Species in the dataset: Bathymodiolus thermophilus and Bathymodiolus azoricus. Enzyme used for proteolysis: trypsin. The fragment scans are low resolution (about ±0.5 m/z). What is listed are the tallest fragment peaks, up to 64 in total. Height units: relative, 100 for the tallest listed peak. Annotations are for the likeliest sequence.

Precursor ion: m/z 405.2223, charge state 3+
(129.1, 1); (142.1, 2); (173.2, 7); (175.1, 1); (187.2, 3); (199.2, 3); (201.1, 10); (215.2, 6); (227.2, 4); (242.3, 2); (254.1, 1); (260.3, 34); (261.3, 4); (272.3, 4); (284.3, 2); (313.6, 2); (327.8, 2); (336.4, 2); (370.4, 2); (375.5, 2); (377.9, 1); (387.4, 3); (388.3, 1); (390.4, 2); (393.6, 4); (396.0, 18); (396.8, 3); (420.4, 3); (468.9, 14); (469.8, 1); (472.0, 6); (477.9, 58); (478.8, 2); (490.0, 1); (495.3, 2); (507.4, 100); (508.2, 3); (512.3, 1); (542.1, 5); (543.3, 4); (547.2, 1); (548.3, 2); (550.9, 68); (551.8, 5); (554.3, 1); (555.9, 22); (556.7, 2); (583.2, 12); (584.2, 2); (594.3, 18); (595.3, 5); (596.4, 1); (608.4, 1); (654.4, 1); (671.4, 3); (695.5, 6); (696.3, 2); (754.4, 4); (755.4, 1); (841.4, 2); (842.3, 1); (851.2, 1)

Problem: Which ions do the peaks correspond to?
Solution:
260.3: y2 +LK
472.0: y8^2+
507.4: y9^2+ +A
550.9: y10^2+ +S
201.1: b2 +LS
671.4: b6
420.4: b8^2+ +PA
477.9: b9^2+ +D
468.9: b9-H2O^2+
173.2: a2

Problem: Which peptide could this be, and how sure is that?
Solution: LSAERNPADLK (confidence 99%)